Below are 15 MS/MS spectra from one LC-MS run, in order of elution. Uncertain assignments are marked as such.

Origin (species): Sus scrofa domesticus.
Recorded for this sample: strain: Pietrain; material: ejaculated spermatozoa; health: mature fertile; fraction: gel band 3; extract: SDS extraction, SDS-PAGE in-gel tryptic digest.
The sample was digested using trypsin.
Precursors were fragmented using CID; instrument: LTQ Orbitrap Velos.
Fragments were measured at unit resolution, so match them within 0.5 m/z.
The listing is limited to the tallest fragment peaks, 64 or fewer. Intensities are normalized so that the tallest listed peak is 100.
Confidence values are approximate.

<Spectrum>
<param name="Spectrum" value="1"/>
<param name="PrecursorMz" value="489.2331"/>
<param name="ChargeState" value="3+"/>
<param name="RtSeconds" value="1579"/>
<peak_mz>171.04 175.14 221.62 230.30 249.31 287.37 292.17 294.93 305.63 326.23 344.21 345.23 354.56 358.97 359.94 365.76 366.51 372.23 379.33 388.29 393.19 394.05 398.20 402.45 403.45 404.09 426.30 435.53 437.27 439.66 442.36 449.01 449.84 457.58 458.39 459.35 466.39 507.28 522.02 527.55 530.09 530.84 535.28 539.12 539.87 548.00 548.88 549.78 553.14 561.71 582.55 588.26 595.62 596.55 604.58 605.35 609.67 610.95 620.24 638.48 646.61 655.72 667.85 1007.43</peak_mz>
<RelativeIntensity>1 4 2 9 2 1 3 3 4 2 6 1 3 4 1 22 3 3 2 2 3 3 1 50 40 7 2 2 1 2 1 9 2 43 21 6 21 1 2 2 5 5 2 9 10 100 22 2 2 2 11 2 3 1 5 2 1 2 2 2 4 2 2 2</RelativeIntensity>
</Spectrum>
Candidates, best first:
1) C[Pyro-carbamidomethyl]DIYQSKEAGRR | more likely than not
Annotated peaks:
175.14 → y1
230.30 → y4^2
294.93 → y5^2
344.21 → a3
358.97 → y6^2
365.76 → y9^3
372.23 → b3
402.45 → y7^2
439.66 → b7^2
457.58 → y8-H2O^2
466.39 → y8^2
530.84 → b9-H2O^2
535.28 → b4
539.87 → b9^2
548.00 → y9^2
604.58 → y10^2
646.61 → b11^2

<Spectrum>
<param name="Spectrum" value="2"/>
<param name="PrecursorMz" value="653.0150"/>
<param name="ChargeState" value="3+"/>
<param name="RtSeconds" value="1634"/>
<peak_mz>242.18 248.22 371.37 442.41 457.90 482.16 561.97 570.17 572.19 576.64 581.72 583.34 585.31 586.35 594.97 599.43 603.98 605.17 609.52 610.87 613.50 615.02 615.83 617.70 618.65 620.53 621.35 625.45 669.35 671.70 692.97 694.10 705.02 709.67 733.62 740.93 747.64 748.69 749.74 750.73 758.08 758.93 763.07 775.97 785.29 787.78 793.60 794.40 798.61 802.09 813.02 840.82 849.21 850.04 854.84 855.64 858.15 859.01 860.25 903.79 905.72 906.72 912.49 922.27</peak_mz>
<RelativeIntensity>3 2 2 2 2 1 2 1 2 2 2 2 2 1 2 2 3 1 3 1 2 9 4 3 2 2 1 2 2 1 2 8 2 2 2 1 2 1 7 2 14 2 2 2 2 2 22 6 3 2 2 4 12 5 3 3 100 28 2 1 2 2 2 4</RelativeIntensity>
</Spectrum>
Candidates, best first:
1) LKEAQAC[Carbamidomethyl]IEANRNPITK picked at isotope +1 | almost certain
Modified residues: carbamidomethylation on C7
Elemental formula: C82H142N26O27S
Backbone bonds with an ion: 8 of 16
Annotated peaks:
242.18 → b2
615.02 → b11^2
694.10 → y12^2
758.08 → y13^2
793.60 → y14^2
798.61 → b14^2
849.21 → y15-H2O^2
858.15 → y15^2
905.72 → b16^2
922.27 → y16^2

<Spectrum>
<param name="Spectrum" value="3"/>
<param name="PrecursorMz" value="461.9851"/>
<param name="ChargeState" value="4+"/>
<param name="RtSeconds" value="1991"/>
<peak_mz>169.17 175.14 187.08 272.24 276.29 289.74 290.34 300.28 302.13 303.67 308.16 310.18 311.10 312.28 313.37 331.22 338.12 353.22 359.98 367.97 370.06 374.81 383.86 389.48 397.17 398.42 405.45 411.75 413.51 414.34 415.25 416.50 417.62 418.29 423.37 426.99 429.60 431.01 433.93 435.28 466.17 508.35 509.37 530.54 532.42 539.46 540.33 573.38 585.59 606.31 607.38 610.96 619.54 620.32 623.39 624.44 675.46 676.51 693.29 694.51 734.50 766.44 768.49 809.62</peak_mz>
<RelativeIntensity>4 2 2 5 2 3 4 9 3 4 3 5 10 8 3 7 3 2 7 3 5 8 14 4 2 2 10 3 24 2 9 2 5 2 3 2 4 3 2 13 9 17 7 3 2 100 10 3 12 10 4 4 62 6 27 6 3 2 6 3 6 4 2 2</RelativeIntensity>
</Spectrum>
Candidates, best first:
1) KTTGAFC[Carbamidomethyl]FPVDSQTRK picked at isotope +2 | highly likely
Modified residues: carbamidomethylation on C7
Elemental formula: C80H127N23O25S
Backbone bonds with an ion: 6 of 15
Annotated peaks:
311.10 → y8^3
331.22 → b3
383.86 → b7^2
413.51 → y10^3
466.17 → y8^2
532.42 → y4
539.46 → y9^2
606.31 → b6
607.38 → b6 M+1
619.54 → y5 or y10^2
734.50 → y6
766.44 → b7

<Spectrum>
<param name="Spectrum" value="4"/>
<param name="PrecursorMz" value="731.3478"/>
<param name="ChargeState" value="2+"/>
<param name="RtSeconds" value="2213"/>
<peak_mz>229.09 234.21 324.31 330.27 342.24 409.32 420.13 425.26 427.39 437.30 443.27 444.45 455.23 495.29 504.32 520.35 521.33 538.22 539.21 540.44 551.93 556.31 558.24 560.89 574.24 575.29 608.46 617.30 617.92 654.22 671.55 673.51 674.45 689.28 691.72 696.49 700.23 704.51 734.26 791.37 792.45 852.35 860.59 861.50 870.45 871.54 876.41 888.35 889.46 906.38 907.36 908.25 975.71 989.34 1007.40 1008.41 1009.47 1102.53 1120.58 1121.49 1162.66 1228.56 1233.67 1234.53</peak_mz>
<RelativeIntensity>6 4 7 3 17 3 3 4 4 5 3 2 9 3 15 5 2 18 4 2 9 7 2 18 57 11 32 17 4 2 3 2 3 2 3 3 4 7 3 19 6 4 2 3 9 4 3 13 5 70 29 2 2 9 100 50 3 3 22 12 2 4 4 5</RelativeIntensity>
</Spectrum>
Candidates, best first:
1) EVLLTN[Deamidated]GC[Carbamidomethyl]PGGESK | almost certain
Modified residues: deamidation on N6 and carbamidomethylation on C8
Elemental formula: C60H100N16O24S
Backbone bonds with an ion: 9 of 13
Protein's organism: Sus scrofa
Annotated peaks:
229.09 → b2
234.21 → y2
324.31 → b3-H2O
342.24 → b3
420.13 → y4
437.30 → b4-H2O
455.23 → b4
504.32 → y10^2
538.22 → b5-H2O
539.21 → b5-H2O M+1
551.93 → y11-H2O^2
556.31 → b5
560.89 → y11^2
574.24 → y6
575.29 → y6 M+1
608.46 → y12-H2O^2
617.30 → y12^2
654.22 → b6-NH3
734.26 → y7
791.37 → y8
792.45 → y8 M+1
870.45 → b8-H2O
871.54 → b8-H2O M+1
888.35 → b8
889.46 → b8 M+1
906.38 → y9
907.36 → y9 M+1
989.34 → y10-H2O
1007.40 → y10
1008.41 → y10 M+1
1102.53 → y11-H2O
1120.58 → y11
1121.49 → y11 M+1
1228.56 → b12
1233.67 → y12

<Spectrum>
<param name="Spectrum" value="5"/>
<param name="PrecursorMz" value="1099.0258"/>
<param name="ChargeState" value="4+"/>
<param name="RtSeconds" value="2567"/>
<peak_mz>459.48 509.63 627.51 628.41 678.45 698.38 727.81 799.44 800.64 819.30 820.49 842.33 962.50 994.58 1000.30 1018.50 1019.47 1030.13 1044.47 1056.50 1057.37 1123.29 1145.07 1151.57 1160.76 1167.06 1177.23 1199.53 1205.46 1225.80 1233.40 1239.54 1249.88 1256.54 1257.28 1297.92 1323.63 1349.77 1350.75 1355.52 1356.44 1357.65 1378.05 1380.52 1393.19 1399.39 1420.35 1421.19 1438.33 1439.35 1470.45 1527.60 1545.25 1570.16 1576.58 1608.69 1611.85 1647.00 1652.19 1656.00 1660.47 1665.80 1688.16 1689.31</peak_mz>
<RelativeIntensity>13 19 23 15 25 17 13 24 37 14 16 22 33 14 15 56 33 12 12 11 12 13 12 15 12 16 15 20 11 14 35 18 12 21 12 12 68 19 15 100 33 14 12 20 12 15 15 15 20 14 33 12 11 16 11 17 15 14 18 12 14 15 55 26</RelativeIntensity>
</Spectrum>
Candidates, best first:
1) AQQGHRPQN[Deamidated]GPPALTEPM[Oxidation]FQERPQQSDSTAQYTAPAQGVR picked at isotope +1 | about even
2) AQQGHRPQNGPPALTEPM[Oxidation]FQERPQQ[Deamidated]SDSTAQYTAPAQGVR picked at isotope +1 | less likely
3) AQQGHRPQNGPPALTEPM[Oxidation]FQ[Deamidated]ERPQQSDSTAQYTAPAQGVR picked at isotope +1 | less likely
4) AQQGHRPQNGPPALTEPM[Oxidation]FQERPQ[Deamidated]QSDSTAQYTAPAQGVR picked at isotope +1 | less likely
Annotated peaks for the first candidate:
627.51 → y6
678.45 → b6
698.38 → y7
799.44 → y8
962.50 → y9
1018.50 → b9
1019.47 → b9 M+1
1044.47 → b28^3
1233.40 → y22^2
1323.63 → b13-NH3
1349.77 → y13
1350.75 → y13 M+1
1355.52 → y24^2
1421.19 → b25^2
1470.45 → y26^2
1665.80 → b16-H2O
1688.16 → y31^2

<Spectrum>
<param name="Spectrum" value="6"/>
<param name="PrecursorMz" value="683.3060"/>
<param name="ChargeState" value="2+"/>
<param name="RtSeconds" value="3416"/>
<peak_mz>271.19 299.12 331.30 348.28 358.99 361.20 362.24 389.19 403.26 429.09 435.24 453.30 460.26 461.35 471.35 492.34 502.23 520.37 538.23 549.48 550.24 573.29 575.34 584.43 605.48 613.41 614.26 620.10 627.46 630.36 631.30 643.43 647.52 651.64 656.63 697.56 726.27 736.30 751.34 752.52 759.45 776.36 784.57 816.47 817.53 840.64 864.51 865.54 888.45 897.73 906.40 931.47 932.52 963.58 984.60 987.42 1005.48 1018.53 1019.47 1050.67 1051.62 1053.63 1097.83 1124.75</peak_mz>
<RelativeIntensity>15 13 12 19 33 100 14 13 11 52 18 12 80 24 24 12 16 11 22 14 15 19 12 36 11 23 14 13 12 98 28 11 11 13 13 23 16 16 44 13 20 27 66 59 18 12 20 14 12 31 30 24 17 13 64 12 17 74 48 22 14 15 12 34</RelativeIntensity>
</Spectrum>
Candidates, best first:
1) W[Dioxidation]ESDGEGLVWR | highly likely
Modified residues: dioxidation on W1
Elemental formula: C60H84N16O21
Backbone bonds with an ion: 8 of 10
Annotated peaks:
348.28 → b2
361.20 → y2
362.24 → y2 M+1
435.24 → b3
460.26 → y3
461.35 → y3 M+1
550.24 → b4
573.29 → y4
613.41 → y5-NH3
630.36 → y5
631.30 → y5 M+1
736.30 → b6
759.45 → y6
816.47 → y7
817.53 → y7 M+1
888.45 → b8-H2O
906.40 → b8
931.47 → y8
932.52 → y8 M+1
987.42 → b9-H2O
1005.48 → b9
1018.53 → y9
1019.47 → y9 M+1

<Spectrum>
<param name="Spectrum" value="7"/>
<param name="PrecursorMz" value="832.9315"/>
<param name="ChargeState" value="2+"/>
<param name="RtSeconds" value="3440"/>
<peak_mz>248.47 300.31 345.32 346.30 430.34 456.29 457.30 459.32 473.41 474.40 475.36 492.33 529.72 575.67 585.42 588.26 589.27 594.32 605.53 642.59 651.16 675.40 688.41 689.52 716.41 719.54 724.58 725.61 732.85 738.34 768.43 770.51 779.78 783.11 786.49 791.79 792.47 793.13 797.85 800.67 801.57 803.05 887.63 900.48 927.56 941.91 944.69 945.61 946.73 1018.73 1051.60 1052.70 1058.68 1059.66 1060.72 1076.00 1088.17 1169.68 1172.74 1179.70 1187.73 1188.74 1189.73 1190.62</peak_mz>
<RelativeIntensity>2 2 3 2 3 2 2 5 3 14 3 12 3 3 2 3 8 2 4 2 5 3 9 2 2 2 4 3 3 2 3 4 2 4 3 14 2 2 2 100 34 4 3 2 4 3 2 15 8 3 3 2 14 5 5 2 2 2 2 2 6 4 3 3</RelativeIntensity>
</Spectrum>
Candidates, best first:
1) ESFLEIEKVDEAVR picked at isotope +1 | almost certain
Modified residues: none
Elemental formula: C73H118N18O26
Backbone bonds with an ion: 7 of 13
Annotated peaks:
345.32 → y3
456.29 → y4-H2O
459.32 → b4-H2O
473.41 → y8^2
474.40 → y4
475.36 → y4 M+1
588.26 → b5-H2O
688.41 → y6
689.52 → y6 M+1
719.54 → b6
724.58 → y12^2
927.56 → y8-H2O
945.61 → y8
946.73 → y8 M+1
1058.68 → y9
1059.66 → y9 M+1
1169.68 → y10-H2O
1172.74 → b10-H2O
1187.73 → y10
1188.74 → y10 M+1
1190.62 → b10

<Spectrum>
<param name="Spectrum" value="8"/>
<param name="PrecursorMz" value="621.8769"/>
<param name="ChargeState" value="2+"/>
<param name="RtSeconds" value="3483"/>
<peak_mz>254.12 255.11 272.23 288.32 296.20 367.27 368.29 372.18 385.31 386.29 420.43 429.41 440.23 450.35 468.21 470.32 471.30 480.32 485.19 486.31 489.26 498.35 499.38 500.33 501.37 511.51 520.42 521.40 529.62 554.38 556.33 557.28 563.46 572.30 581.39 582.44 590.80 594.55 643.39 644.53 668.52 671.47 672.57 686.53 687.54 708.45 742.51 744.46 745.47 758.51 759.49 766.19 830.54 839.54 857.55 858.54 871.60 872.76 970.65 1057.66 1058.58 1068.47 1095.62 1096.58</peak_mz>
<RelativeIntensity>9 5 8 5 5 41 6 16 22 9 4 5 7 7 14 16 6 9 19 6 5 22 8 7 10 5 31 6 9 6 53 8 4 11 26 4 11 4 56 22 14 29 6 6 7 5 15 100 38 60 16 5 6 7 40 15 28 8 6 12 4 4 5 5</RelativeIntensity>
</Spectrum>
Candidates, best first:
1) AISLLTSPAAGLK picked at isotope +1 | almost certain
Modified residues: none
Elemental formula: C56H100N14O17
Backbone bonds with an ion: 7 of 12
Annotated peaks:
254.12 → b3-H2O
272.23 → b3
367.27 → b4-H2O
385.31 → b4
429.41 → y9^2
470.32 → a5
480.32 → b5-H2O
498.35 → b5
499.38 → b5 M+1
520.42 → y11-H2O^2
529.62 → y11^2
556.33 → y6
557.28 → y6 M+1
581.39 → b6-H2O
582.44 → b6-H2O M+1
643.39 → y7
644.53 → y7 M+1
668.52 → b7-H2O
686.53 → b7
744.46 → y8
745.47 → y8 M+1
839.54 → y9-H2O
857.55 → y9
858.54 → y9 M+1
970.65 → y10
1057.66 → y11
1058.58 → y11 M+1
1095.62 → b12
1096.58 → b12 M+1

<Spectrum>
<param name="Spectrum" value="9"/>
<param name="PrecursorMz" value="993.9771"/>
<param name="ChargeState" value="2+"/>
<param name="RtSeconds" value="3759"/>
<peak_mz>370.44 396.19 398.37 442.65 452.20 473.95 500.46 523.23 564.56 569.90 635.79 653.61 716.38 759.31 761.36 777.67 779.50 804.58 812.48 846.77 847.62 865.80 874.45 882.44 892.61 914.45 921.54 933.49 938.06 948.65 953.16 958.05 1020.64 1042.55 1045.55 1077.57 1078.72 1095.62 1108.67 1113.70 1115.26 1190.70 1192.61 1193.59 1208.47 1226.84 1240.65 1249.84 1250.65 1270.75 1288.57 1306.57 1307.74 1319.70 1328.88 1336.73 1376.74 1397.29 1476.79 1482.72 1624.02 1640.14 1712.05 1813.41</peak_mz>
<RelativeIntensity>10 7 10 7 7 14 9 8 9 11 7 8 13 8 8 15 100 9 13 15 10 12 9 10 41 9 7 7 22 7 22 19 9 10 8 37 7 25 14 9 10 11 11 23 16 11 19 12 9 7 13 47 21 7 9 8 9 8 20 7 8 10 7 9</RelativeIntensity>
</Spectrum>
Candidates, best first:
1) IYSFGLGGN[Deamidated]GQLGTGSTSNR | almost certain
Modified residues: deamidation on N9
Elemental formula: C84H131N25O31
Backbone bonds with an ion: 10 of 19
Annotated peaks:
564.56 → y5
653.61 → a6
761.36 → y8-H2O
777.67 → b8-H2O
779.50 → y8
812.48 → y17^2
874.45 → y9-H2O
882.44 → a9
892.61 → y9
1020.64 → y10
1077.57 → y11
1078.72 → y11 M+1
1095.62 → b11
1190.70 → b12-H2O
1192.61 → y12
1208.47 → b12
1249.84 → y13
1250.65 → y13 M+1
1288.57 → y14-H2O
1306.57 → y14
1307.74 → y14 M+1
1476.79 → y16
1482.72 → a16
1624.02 → y17

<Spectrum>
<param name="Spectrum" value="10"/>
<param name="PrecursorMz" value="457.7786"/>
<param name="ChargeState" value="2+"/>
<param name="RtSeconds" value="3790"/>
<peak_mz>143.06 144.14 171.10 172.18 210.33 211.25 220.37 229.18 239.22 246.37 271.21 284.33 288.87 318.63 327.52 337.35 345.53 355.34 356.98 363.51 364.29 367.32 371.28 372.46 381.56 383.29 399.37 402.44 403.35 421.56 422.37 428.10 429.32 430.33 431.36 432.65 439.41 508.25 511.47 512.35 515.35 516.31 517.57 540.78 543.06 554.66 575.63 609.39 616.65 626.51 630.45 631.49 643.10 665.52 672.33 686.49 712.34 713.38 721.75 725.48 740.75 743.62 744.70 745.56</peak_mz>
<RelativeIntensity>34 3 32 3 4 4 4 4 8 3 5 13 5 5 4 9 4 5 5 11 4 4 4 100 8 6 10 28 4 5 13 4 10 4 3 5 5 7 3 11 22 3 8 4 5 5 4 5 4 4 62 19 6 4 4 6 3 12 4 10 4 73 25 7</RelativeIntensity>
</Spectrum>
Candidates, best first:
1) GILDLNLR picked at isotope +1 | almost certain
Modified residues: none
Elemental formula: C40H72N12O12
Backbone bonds with an ion: 5 of 7
Annotated peaks:
143.06 → a2
171.10 → b2
284.33 → b3
363.51 → y6-H2O^2
372.46 → y6^2
399.37 → b4
402.44 → y3
403.35 → y3 M+1
512.35 → b5
515.35 → y4
516.31 → y4 M+1
609.39 → b6-NH3
626.51 → b6
630.45 → y5
631.49 → y5 M+1
725.48 → y6-H2O
743.62 → y6
744.70 → y6 M+1

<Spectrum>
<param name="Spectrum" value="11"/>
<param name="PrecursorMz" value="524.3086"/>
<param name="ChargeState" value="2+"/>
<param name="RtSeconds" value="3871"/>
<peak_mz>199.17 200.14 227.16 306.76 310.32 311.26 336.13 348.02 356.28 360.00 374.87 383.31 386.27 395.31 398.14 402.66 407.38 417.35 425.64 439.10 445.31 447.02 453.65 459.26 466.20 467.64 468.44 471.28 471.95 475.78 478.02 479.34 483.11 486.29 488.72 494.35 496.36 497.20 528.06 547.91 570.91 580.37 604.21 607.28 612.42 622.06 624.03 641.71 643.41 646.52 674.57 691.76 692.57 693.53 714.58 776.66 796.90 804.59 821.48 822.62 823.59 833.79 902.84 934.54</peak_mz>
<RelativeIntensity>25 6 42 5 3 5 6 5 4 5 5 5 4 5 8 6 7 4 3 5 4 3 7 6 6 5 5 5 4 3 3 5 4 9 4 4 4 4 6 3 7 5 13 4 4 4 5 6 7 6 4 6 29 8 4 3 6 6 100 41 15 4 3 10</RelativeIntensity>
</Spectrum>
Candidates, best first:
1) ILEN[Deamidated]GLLFK | almost certain
Modified residues: deamidation on N4
Elemental formula: C50H82N10O14
Backbone bonds with an ion: 5 of 8
Annotated peaks:
199.17 → a2
227.16 → b2
356.28 → b3
407.38 → y3
471.28 → b4
692.57 → y6
693.53 → y6 M+1
821.48 → y7
822.62 → y7 M+1
934.54 → y8

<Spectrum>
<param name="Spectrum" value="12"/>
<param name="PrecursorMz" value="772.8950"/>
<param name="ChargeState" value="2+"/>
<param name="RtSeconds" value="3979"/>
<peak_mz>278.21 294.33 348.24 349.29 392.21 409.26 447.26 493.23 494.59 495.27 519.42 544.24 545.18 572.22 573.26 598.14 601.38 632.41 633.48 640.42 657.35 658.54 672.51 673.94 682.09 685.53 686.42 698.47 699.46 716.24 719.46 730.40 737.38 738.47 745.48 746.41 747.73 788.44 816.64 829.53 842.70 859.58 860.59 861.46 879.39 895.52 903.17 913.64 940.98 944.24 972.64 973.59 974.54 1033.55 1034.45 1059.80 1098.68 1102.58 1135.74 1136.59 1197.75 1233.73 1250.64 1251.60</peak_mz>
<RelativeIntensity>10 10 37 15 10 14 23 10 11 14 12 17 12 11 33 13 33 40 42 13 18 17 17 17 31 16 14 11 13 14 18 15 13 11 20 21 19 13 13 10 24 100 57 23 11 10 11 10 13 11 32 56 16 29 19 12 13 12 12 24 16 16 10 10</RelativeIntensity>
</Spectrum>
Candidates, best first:
1) FFNYIN[Deamidated]LNAVSNK | more likely than not
2) FFNYINLN[Deamidated]AVSNK | less likely
3) FFN[Deamidated]YINLNAVSNK | less likely
Protein's organism: Sus scrofa
Annotated peaks for the first candidate:
348.24 → y3
392.21 → b3-NH3
409.26 → b3
447.26 → y4
544.24 → a4
572.22 → b4
632.41 → y6
657.35 → a5
685.53 → b5
699.46 → y12^2
745.48 → y7
895.52 → b7-H2O
913.64 → b7
973.59 → y9
974.54 → y9 M+1
1098.68 → b9
1136.59 → y10
1197.75 → b10
1250.64 → y11

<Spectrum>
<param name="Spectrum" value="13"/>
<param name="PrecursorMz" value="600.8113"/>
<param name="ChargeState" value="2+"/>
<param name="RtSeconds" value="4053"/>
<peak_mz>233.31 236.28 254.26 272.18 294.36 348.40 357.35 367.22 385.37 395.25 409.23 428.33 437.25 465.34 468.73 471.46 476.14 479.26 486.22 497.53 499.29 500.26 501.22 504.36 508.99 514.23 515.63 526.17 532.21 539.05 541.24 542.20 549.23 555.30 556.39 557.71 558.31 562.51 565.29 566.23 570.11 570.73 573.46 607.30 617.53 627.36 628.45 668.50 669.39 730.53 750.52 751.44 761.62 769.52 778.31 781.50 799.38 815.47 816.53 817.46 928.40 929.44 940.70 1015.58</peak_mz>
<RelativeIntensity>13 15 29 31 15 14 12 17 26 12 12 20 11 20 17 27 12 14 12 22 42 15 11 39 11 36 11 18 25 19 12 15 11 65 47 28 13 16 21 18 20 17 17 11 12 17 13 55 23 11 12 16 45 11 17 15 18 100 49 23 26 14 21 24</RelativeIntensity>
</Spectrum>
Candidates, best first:
1) SPSLFLC[Carbamidomethyl]FTK picked at isotope +1 | almost certain
Modified residues: carbamidomethylation on C7
Elemental formula: C56H86N12O15S
Backbone bonds with an ion: 6 of 9
Annotated peaks:
254.26 → b3-H2O
272.18 → b3
357.35 → a4
367.22 → b4-H2O
385.37 → b4
395.25 → y3
514.23 → b5-H2O
532.21 → b5
555.30 → y4
627.36 → b6-H2O
668.50 → y5
669.39 → y5 M+1
815.47 → y6
816.53 → y6 M+1
928.40 → y7
929.44 → y7 M+1
1015.58 → y8

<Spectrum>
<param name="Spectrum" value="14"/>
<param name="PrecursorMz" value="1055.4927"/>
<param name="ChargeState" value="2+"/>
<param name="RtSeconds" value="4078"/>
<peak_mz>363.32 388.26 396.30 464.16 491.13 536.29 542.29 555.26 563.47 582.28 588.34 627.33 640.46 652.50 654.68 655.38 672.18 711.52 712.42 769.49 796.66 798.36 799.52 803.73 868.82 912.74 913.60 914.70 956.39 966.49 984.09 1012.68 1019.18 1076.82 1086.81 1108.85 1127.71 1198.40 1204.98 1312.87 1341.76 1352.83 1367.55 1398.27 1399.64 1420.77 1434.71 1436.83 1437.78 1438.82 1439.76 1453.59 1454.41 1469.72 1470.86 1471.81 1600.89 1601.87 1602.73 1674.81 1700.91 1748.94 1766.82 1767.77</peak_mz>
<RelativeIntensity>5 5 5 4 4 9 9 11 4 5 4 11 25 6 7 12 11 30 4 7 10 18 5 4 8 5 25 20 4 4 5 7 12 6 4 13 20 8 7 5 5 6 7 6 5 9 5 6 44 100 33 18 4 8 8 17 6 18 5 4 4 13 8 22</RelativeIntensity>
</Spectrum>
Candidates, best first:
1) SNC[Carbamidomethyl]FYPTLDVN[Deamidated]SAPSLPAR | highly likely
Modified residues: carbamidomethylation on C3 and deamidation on N11
Elemental formula: C92H140N24O31S
Backbone bonds with an ion: 11 of 18
Annotated peaks:
491.13 → b4-H2O
555.26 → y11-H2O^2
640.46 → y6
655.38 → b5-NH3
672.18 → b5
711.52 → y7
712.42 → y7 M+1
769.49 → b6
798.36 → y8
799.52 → y8 M+1
913.60 → y9
966.49 → b8-NH3
1012.68 → y10
1127.71 → y11
1341.76 → y13
1399.64 → b12
1420.77 → y14-H2O
1438.82 → y14
1439.76 → y14 M+1
1453.59 → b13-NH3
1454.41 → b13-NH3 M+1
1601.87 → y15
1602.73 → y15 M+1
1748.94 → y16
1767.77 → b16

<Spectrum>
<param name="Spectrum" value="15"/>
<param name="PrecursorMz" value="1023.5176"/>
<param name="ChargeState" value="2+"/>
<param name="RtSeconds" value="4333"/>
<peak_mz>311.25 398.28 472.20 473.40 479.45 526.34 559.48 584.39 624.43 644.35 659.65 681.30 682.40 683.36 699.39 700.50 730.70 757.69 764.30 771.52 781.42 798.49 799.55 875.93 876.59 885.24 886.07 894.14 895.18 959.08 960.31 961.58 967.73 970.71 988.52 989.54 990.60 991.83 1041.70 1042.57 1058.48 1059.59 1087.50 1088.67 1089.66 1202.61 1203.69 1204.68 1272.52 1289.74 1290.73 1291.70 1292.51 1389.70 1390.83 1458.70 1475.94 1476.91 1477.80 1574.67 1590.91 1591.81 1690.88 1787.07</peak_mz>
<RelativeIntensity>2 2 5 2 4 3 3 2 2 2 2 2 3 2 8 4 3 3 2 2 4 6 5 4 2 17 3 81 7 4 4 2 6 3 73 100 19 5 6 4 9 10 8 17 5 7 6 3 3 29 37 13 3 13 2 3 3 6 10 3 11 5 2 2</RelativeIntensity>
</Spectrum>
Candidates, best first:
1) LFPVNSVSDVPNW[Dioxidation]SSPLR | about even
Annotated peaks:
472.20 → y4
559.48 → y5
988.52 → y8
1041.70 → b10-NH3
1042.57 → b10-NH3 M+1
1058.48 → b10
1087.50 → y9
1202.61 → y10
1203.69 → y10 M+1
1272.52 → y11-NH3
1289.74 → y11
1458.70 → y13-NH3
1475.94 → y13
1574.67 → b14